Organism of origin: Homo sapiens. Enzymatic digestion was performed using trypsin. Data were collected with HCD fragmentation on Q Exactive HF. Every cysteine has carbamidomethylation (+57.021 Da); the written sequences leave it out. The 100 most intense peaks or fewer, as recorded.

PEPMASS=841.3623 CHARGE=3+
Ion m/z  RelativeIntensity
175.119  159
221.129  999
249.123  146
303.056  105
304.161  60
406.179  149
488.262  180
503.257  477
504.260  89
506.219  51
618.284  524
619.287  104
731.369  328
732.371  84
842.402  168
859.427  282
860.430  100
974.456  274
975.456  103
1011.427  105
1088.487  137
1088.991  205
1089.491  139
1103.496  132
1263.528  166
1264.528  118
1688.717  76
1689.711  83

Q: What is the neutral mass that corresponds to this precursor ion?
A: 2521.065 Da; that is (m/z − 1.00728) times 3.

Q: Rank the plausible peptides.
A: TFPLAHS(+79.97)PQAECEDQLDAQER - 0.99

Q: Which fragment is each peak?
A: 175.119 -> y1 +R, 304.161 -> y2 +E, 503.257 -> y4 +AQ, 618.284 -> y5 +D, 731.369 -> y6 +L, 859.427 -> y7 +Q, 974.456 -> y8 +D, 1103.496 -> y9 +E, 1263.528 -> y10 +C, 1688.717 -> y14, 249.123 -> b2 +TF, 1088.487 -> y19-H3PO4++, 221.129 -> a2, 504.260 -> y4 isotope, 619.287 -> y5 isotope, 732.371 -> y6 isotope, 860.430 -> y7 isotope, 975.456 -> y8 isotope, 1088.991 -> y19-H3PO4++ isotope, 1089.491 -> y19-H3PO4++ 2nd isotope, 1264.528 -> y10 isotope, 1689.711 -> y14 isotope

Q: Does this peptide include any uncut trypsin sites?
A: No.

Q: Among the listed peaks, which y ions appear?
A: y1, y2, y4, y5, y6, y7, y8, y9, y10 and y14.

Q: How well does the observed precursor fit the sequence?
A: m/z calculated: 841.3600. Resulting error: +2.8 ppm.